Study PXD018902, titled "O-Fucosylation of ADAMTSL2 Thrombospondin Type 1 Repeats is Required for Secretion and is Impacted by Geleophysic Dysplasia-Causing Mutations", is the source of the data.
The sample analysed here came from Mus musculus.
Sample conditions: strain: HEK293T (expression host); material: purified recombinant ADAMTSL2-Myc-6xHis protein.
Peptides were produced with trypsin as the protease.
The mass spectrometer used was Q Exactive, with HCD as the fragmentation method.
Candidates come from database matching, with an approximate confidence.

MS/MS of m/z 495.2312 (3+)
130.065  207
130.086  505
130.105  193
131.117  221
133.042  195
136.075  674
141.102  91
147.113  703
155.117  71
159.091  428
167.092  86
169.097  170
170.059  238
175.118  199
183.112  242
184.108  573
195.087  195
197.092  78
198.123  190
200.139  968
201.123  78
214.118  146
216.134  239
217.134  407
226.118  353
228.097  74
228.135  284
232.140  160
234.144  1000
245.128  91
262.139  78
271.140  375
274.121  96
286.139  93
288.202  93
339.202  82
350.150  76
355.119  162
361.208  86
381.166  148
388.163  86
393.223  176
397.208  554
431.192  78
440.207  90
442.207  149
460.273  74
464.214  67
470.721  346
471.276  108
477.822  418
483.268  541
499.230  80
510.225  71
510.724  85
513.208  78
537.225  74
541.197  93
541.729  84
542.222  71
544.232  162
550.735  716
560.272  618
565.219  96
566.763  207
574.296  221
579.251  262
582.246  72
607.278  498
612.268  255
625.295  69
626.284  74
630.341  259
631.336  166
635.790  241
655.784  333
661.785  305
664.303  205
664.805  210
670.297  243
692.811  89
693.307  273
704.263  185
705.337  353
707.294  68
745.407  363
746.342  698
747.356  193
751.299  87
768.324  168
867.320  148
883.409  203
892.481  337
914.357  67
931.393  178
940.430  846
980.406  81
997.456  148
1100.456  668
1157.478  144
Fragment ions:
mz,ion
147.113,y1 +K
234.144,y2 +S
397.208,y3 +Y
560.272,y4 +Y
746.342,y5 +W
883.409,y6 +H
442.207,y6^2
940.430,y7 +G
470.721,y7^2
1100.456,y8 +C(+57.02)
550.735,y8^2
607.278,y9^2 +L
664.303,y10^2 +N
271.140,b2 +(+57.02)-VN
130.086,y1-NH3
216.134,y2-H2O
541.729,y8-H2O^2
542.222,y8-NH3^2
655.784,y10-NH3^2
167.092,int. GH-CO
195.087,int. GH
200.139,int. NL-CO
228.135,int. NL
274.121,int. LC(+57.02)
350.150,int. WY
355.119,int. C(+57.02)GH
381.166,int. GHW
388.163,int. NLC(+57.02)
541.197,int. C(+57.02)GHW
544.232,int. GHWY
133.042,imm. C(cam)
136.075,imm. Y
159.091,imm. W
664.805,y10^2 isotope
Interpretation: (+57.02)-VNLC(+57.02)GHWYYSK (more likely than not, 65%)
Neutral mass: 1482.672 Da